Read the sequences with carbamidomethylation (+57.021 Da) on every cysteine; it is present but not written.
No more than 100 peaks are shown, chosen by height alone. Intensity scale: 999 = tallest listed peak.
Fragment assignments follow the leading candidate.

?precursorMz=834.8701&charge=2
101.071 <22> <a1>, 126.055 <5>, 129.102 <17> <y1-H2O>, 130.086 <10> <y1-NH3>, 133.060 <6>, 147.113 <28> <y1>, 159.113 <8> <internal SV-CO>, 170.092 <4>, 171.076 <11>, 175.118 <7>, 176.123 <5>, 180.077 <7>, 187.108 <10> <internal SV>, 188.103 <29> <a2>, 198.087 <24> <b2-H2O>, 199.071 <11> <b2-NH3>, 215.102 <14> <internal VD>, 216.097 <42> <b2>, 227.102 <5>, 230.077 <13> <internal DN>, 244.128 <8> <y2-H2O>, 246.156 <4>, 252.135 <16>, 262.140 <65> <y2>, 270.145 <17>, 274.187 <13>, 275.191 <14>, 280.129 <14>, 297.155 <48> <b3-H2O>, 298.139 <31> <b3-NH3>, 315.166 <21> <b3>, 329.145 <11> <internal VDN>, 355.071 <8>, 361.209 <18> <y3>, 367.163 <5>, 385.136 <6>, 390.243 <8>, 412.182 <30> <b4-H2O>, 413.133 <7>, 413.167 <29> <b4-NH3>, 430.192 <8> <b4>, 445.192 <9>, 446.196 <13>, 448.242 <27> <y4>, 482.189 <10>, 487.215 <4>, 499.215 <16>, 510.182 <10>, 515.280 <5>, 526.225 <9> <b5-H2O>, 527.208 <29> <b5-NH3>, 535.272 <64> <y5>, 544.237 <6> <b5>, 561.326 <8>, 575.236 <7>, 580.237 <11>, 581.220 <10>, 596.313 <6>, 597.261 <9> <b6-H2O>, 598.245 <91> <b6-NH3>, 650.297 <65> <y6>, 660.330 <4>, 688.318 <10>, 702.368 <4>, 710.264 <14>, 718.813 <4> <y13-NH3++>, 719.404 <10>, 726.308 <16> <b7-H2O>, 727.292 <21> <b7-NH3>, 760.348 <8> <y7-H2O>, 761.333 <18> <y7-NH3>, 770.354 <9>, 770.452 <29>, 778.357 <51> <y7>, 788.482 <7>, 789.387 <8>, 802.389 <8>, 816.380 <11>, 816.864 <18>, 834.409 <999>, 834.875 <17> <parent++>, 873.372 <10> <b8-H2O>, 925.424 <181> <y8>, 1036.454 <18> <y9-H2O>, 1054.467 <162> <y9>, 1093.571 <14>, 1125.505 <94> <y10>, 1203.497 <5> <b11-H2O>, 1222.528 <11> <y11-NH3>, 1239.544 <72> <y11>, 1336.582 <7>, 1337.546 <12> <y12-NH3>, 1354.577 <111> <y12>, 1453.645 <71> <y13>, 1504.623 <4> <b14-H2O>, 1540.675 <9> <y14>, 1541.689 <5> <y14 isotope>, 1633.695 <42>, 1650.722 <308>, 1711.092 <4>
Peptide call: QSVDNAEFQDSSVDK
How sure: 0.99
Modifications: none | Molecular formula: C68H105N19O30 | Theoretical neutral mass: 1667.7275 Da | Bond coverage: 14 of 14 | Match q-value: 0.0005 | Neutral mass: 1667.726 Da | Order not fixed by the main ion series: none

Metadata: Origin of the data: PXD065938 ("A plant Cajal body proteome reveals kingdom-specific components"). The sample was sourced from Nicotiana benthamiana. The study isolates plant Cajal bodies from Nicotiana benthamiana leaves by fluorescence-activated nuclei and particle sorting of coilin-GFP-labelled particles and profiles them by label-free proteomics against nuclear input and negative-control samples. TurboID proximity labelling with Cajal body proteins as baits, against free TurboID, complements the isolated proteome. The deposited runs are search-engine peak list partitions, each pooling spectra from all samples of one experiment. Recorded for this sample: material: leaf nuclear fractions and isolated Cajal bodies; extract: fluorescence-activated sorted nuclei and particles, crosslink reversed; method: label-free, Orbitrap Exploris 480, top20 HCD; pooled peak list. Proteins were digested with trypsin. Multiply charged fragments may be listed at their singly charged m/z, since the data were charge-deconvoluted.